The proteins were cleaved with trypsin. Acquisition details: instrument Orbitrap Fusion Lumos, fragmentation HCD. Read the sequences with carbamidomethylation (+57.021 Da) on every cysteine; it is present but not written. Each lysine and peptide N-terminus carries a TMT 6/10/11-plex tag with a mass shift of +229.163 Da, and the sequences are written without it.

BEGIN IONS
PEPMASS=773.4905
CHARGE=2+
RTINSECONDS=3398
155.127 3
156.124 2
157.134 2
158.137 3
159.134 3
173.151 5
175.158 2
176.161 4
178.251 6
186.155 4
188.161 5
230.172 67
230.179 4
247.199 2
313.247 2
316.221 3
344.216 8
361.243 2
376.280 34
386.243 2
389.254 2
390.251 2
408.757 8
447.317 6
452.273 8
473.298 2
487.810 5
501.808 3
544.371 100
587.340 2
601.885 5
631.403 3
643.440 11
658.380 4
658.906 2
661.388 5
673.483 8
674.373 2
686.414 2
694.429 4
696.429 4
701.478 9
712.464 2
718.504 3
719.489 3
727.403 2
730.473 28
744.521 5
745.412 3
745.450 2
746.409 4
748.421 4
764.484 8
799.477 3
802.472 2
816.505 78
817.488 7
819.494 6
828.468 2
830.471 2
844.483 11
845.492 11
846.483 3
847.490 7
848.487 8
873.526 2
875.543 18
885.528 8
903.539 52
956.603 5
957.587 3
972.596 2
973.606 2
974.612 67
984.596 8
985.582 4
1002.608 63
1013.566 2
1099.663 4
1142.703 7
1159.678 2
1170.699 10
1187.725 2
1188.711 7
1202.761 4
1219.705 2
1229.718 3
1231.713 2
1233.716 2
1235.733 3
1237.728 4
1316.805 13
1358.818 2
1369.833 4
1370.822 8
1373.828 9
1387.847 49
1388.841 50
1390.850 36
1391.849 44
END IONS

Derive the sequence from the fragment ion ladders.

A neutral mass of 1544.966 Da follows from the precursor at m/z 773.4905 with charge 2+.

y series, C-terminal residue first, counted from water plus a proton (19.018):
y1 376.280: +357.262 = K(+229.16)
y2 447.317: +71.037 = A
y3 544.371: +97.054 = P
y4 643.440: +99.069 = V
y5 730.473: +87.033 = S
y7 1202.761: +472.288 = tentatively D + K(+229.16), order unknown
Delta mass, final y ion to intact peptide (MH+): 343.21 = N with the terminal +229.16

With a proton (1.007) as the starting point, the b ladder from the N-terminus reads:
b1 344.216: +343.209 = N with the terminal +229.16
b2 701.478: +357.262 = K(+229.16)
b3 816.505: +115.027 = D
b4 903.539: +87.034 = S
b5 1002.608: +99.069 = V
b6 1099.663: +97.055 = P
b7 1170.699: +71.036 = A
MH+ minus water minus the last b ion: 357.26 = K(+229.16)

NKDSVPAK is the matched peptide, and its calculated mass is 1544.949 Da.

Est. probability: 99%
Identified fragments: 376.280 (y1) | 447.317 (y2) | 544.371 (y3) | 643.440 (y4) | 730.473 (y5) | 1202.761 (y7) | 601.885 (y7²⁺) | 344.216 (b1) | 701.478 (b2) | 816.505 (b3) | 903.539 (b4) | 452.273 (b4²⁺) | 1002.608 (b5) | 501.808 (b5²⁺) | 1099.663 (b6) | 1170.699 (b7) | 712.464 (y5-H2O) | 828.468 (y6-NH3) | 799.477 (b3-NH3) | 885.528 (b4-H2O) | 984.596 (b5-H2O) | 985.582 (b5-NH3) | 316.221 (a1) | 673.483 (a2) | 875.543 (a4) | 974.612 (a5) | 1142.703 (a7) | 764.484 (precursor-H2O²⁺) | 473.298 (int. KD) | 230.172 (cleaved tag)